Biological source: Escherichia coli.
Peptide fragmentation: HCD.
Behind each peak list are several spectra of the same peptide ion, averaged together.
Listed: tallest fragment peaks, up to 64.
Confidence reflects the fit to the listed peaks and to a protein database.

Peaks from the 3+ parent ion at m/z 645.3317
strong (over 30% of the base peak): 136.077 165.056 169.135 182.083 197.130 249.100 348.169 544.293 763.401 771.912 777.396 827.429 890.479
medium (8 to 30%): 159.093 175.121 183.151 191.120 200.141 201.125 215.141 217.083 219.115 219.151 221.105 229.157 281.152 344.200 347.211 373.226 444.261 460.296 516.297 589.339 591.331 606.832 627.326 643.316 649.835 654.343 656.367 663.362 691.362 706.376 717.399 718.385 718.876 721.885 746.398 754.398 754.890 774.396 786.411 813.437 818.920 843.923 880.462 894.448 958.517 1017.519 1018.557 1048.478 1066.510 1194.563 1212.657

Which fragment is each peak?
ion	m/z
y(1)+	182.08
y(2)+	281.15
b(2)+	219.12
b(3)+	347.21
b(4)+	460.30
b(5)+	589.34
b(6)+	717.40
b(7)+	880.46
b(10)++	649.84
b(11)++	706.38
b(12)++	763.40
b(13)++	827.43
b(12)-H2O++	754.40
b(12)-NH3++	754.89
b(13)-NH3++	818.92
a(2)+	191.12
Imm-Y	136.08

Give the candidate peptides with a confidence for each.
1. FAKLEQYFDRINQVY (firm)

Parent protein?
Ribosome hibernation promoting factor (hpf, P0AFX0), residues 24 to 38.